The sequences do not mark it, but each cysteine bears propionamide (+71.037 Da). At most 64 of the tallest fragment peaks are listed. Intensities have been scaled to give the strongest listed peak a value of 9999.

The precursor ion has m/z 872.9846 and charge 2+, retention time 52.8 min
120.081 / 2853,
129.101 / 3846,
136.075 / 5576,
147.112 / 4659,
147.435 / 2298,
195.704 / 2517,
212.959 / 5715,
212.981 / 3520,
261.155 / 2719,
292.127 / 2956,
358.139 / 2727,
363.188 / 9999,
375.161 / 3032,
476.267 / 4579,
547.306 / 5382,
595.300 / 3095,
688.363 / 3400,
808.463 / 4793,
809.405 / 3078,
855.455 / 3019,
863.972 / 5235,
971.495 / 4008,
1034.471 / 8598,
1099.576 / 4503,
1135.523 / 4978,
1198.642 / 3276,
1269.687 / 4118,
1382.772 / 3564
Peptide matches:
- RLEQPALYQVALSEK 90%
Molecular formula: C78H129N21O24
Precursor error: +1.6 ppm
Intensity explained: 53%
Order taken from the database: R1-L7, Y8-Q9, S13-E14
Annotated peaks:
120.081 / 2853 (unassigned),
129.101 / 3846 (y1-H2O+),
136.075 / 5576 (imm Y),
147.112 / 4659 (y1+),
147.435 / 2298 (unassigned),
195.704 / 2517 (unassigned),
212.959 / 5715 (unassigned),
212.981 / 3520 (unassigned),
261.155 / 2719 (unassigned),
292.127 / 2956 (int YQ),
358.139 / 2727 (unassigned),
363.188 / 9999 (y3+),
375.161 / 3032 (unassigned),
476.267 / 4579 (y4+),
547.306 / 5382 (y5+),
595.300 / 3095 (unassigned),
688.363 / 3400 (unassigned),
808.463 / 4793 (b7+),
809.405 / 3078 (unassigned),
855.455 / 3019 (unassigned),
863.972 / 5235 (precursor-H2O++),
971.495 / 4008 (unassigned),
1034.471 / 8598 (unassigned),
1099.576 / 4503 (b9+),
1135.523 / 4978 (unassigned),
1198.642 / 3276 (b10+),
1269.687 / 4118 (b11+),
1382.772 / 3564 (b12+)
Apparently also in the isolation window: NPYSFTPM(+15.99)LEEGTGGK (2+, m/z 872.40): 261.16 y3+, 375.16 b3+, 1034.47 y10+, 1135.52 y11+

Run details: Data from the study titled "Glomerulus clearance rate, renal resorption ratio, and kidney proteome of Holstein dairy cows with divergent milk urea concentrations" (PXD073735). Sample organism: Bos taurus. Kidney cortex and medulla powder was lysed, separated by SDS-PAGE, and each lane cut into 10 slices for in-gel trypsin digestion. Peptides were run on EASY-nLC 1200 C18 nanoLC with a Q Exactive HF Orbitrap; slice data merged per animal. Sample conditions: strain: German Holstein; material: kidney cortex and medulla; medium: total mixed ration, 15% crude protein. Peptides were produced with trypsin as the protease. The experiment used Q Exactive HF as its mass spectrometer.